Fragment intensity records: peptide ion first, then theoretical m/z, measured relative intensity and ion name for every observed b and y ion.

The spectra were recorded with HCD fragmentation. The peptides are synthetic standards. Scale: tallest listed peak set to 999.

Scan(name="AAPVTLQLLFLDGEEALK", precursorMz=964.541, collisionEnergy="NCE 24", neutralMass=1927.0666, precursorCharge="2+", mzs=[147.113, 240.134, 260.197, 331.234, 339.203, 440.250, 460.277, 553.334, 589.319, 646.341, 681.393, 761.368, 794.477, 874.452, 893.503, 907.561, 929.022, 1021.520, 1054.630, 1134.604, 1167.714, 1247.688, 1375.747, 1488.831, 1589.879, 1597.847, 1781.968], intensities=[95, 47, 86, 66, 93, 91, 47, 168, 41, 100, 179, 802, 402, 517, 999, 476, 12, 782, 305, 492, 289, 257, 185, 87, 74, 12, 26], ann=["y1", "b3", "y2", "y3", "b4", "b5", "y4", "b6", "y5", "y6", "b7", "y7", "b8", "y8", "y16^2", "b9", "y17^2", "y9", "b10", "y10", "b11", "y11", "y12", "y13", "y14", "b15", "b17"])

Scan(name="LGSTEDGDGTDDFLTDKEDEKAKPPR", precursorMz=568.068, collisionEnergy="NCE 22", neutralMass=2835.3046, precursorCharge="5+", mzs=[171.113, 258.145, 348.729, 359.193, 369.224, 399.891, 413.251, 470.764, 471.916, 488.235, 509.611, 535.285, 558.633, 596.976, 599.333, 603.262, 635.318, 660.284, 669.001, 688.008, 707.370, 726.350, 745.357, 775.310, 783.700], intensities=[100, 38, 14, 60, 18, 13, 66, 17, 21, 135, 24, 15, 91, 173, 15, 124, 999, 41, 207, 590, 24, 149, 85, 41, 53], ann=["b2", "b3", "y6^2", "b4", "y3", "y10^3", "y7^2", "y8^2", "y12^3", "b5", "y13^3", "y9^2", "y14^3", "y15^3", "y10^2", "b6", "y16^3", "b7", "y17^3", "y18^3", "y12^2", "y19^3", "y20^3", "b8", "y21^3"])

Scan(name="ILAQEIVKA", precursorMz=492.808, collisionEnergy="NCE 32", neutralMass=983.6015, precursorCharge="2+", mzs=[218.150, 227.175, 298.213, 317.218, 344.205, 379.724, 426.271, 430.302, 436.266, 555.314, 559.345, 668.398, 687.404, 758.441, 767.466, 871.525], intensities=[247, 429, 42, 146, 21, 8, 12, 73, 19, 120, 129, 16, 142, 999, 7, 322], ann=["y2", "b2", "b3", "y3", "y6^2", "y7^2", "b4", "y4", "y8^2", "b5", "y5", "b6", "y6", "y7", "b7", "y8"])

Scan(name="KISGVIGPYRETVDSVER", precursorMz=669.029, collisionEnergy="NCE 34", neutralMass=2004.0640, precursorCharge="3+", mzs=[175.119, 242.186, 304.162, 329.218, 386.240, 403.230, 485.308, 490.262, 545.778, 598.392, 605.289, 675.836, 704.347, 704.357, 758.412, 760.889, 805.405, 810.423, 838.934, 851.462, 882.450, 934.448, 938.992], intensities=[176, 49, 13, 44, 5, 13, 21, 273, 7, 11, 29, 34, 150, 150, 8, 144, 32, 39, 135, 8, 999, 27, 322], ann=["y1", "b2", "y2", "b3", "b4", "y3", "b5", "y4", "y9^2", "b6", "y5", "y11^2", "y12^2", "y6", "b14^2", "y13^2", "y7", "y14^2", "y15^2", "b16^2", "y16^2", "y8", "y17^2"])